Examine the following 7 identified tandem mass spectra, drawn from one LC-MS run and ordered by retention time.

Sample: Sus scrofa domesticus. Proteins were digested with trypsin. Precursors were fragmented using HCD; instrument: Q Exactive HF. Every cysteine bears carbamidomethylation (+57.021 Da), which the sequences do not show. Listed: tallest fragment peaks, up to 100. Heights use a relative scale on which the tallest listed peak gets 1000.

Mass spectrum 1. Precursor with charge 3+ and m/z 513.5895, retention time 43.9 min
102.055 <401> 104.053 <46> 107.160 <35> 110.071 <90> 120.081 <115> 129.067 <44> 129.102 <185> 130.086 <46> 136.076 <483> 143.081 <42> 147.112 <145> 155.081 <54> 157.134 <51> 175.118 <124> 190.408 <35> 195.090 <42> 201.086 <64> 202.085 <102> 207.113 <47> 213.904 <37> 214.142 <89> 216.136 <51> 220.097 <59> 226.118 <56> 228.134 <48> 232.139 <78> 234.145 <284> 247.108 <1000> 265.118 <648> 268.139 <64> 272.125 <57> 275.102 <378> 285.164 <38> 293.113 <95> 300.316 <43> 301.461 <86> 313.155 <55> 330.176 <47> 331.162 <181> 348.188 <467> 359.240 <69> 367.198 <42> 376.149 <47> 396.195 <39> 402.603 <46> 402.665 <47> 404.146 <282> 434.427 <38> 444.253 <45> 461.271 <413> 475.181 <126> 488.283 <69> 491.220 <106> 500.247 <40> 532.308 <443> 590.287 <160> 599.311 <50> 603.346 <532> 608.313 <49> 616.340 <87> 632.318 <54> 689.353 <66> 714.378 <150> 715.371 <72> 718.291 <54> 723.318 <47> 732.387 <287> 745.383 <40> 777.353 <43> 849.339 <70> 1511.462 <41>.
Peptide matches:
1. QRPPEADEQELAR: 0.90
Monoisotopic mass: 1537.7485 Da
Residues the ladder does not order: Q1-R2, P3-E5, A6-D7, L11-A12
Ions assigned: imm. E at 102.055, y1 at 175.118, b2-17 at 268.139, b2 at 285.164, y3 at 359.240, y4 at 488.283, y5-17 at 599.311, b5 at 608.313, y5 at 616.340, y6 at 745.383, b7-17 at 777.353

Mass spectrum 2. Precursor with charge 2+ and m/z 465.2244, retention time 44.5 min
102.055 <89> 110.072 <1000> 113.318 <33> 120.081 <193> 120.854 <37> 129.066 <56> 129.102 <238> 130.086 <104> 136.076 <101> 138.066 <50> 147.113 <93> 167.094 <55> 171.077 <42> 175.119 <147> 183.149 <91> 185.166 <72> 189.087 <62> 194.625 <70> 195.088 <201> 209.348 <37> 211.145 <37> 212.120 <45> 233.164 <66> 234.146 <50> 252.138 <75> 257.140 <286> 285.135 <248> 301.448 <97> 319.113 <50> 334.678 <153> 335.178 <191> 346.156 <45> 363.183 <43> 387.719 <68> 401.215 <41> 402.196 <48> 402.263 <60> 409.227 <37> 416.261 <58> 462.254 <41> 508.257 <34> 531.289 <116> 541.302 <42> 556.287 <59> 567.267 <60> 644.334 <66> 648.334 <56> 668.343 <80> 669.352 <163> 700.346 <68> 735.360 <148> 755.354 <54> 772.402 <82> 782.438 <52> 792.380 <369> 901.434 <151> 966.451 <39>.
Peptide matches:
1. HGSWVMGR: 0.99
Monoisotopic mass: 928.4338 Da
Residues the ladder does not order: M6-G7
Ions assigned: imm. H at 110.072, a2 at 167.094, y1 at 175.119, b2 at 195.088, y3-17 at 346.156, y3 at 363.183, y4 at 462.254, b5 at 567.267, y5 at 648.334, y6 at 735.360, y7 at 792.380

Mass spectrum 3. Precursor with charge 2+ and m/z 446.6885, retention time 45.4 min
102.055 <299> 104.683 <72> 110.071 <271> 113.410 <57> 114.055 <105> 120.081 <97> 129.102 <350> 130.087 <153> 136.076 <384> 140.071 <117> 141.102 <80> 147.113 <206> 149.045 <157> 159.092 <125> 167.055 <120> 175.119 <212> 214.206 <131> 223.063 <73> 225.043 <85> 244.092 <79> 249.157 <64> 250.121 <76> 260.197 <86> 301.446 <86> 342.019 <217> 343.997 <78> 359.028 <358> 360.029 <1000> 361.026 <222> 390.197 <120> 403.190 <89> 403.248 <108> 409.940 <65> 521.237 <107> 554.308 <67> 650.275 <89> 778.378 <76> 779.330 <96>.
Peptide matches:
1. (ac)-AEEMNEK: 0.90
Monoisotopic mass: 891.3644 Da
Residues the ladder does not order: N5-E6
Ions assigned: imm. E at 102.055, b1 at 114.055, y1-18 at 129.102, y1-17 at 130.087, y1 at 147.113, y3 at 390.197, y4 at 521.237, y5 at 650.275, y6 at 779.330

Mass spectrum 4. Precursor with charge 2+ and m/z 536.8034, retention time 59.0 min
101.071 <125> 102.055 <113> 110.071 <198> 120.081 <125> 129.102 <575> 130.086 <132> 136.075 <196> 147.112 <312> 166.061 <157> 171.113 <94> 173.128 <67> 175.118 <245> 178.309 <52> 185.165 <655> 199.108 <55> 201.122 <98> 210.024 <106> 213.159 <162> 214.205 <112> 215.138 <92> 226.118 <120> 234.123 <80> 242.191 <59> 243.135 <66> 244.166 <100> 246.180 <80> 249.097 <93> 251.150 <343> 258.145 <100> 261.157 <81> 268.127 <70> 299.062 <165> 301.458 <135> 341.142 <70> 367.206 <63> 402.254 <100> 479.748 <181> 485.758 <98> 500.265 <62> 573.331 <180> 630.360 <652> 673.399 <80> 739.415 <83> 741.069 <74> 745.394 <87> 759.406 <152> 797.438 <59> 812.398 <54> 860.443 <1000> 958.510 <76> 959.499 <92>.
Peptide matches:
1. IVTEGPTSLR: 0.99
Monoisotopic mass: 1071.5924 Da
Residues the ladder does not order: P6-L9
Ions assigned: imm. E at 102.055, y1 at 175.118, a2 at 185.165, b2 at 213.159, b5 at 500.265, y5 at 573.331, y6 at 630.360, y7 at 759.406, y8 at 860.443, y9 at 959.499

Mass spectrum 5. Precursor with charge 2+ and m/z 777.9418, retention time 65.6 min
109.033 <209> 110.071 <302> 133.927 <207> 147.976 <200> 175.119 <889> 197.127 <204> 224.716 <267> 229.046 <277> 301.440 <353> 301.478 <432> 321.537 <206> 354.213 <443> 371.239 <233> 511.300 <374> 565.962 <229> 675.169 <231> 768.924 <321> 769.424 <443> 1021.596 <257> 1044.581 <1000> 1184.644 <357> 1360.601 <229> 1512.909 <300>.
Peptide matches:
1. LGPSRPQSVVYPVR: 0.90
Monoisotopic mass: 1553.8678 Da
Residues the ladder does not order: L1-R5, P6-Y11, P12-V13
Ions assigned: y1 at 175.119, internal PV at 197.127, y3-17 at 354.213, y3 at 371.239, b5 at 511.300, prec-17^2+ at 769.424, y9 at 1044.581, b11 at 1184.644

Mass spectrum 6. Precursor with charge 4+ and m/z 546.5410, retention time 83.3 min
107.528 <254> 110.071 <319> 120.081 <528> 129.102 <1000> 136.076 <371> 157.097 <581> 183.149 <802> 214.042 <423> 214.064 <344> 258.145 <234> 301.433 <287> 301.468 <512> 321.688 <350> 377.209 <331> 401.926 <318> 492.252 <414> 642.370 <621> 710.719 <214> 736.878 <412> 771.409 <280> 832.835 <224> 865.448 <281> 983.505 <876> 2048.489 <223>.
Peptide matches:
1. VGSPLGSLFVKDPDEPQNRK: 0.90
Monoisotopic mass: 2182.1382 Da
Residues the ladder does not order: V1-G2, S3-L5, G6-L8, F9-D12, P13-D14, P16-K20
Ions assigned: imm. F at 120.081, a2 at 129.102, b2 at 157.097, internal LGS at 258.145, y5^2+ at 321.688, y8^2+ at 492.252, y5 at 642.370, y12^2+ at 736.878, y6 at 771.409, y15^2+ at 865.448

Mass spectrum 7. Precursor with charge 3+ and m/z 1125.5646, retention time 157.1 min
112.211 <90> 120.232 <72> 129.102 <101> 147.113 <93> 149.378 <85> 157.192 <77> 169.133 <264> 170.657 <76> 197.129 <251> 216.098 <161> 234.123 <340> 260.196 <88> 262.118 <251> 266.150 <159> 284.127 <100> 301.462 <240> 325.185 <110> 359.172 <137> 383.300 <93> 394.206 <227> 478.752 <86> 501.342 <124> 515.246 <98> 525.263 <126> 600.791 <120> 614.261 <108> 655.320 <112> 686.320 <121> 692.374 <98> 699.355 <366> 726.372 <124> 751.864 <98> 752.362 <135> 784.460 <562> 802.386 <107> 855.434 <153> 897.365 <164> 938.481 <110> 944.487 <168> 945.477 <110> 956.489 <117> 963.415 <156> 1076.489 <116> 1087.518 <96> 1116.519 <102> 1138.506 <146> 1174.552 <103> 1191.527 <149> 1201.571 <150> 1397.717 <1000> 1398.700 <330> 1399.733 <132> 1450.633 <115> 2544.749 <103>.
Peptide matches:
1. NFPPAQAGGLYTMSSQLTLPVEQCPADQILK: 0.90
Monoisotopic mass: 3373.6686 Da
Residues the ladder does not order: N1-F2, P4-Q6, A7-L19, P20-V21, E22-Q23, P25-D27, Q28-I29
Ions assigned: y1-18 at 129.102, y1 at 147.113, a2 at 234.123, y2 at 260.196, b2 at 262.118, internal PPA at 266.150, internal PAD at 284.127, b3 at 359.172, internal PPAQ at 394.206, y4 at 501.342, internal PADQI at 525.263, internal PVEQC at 614.261, b6 at 655.320, y12^2+ at 699.355, y7 at 784.460, y8 at 944.487, y10 at 1201.571, y12 at 1397.717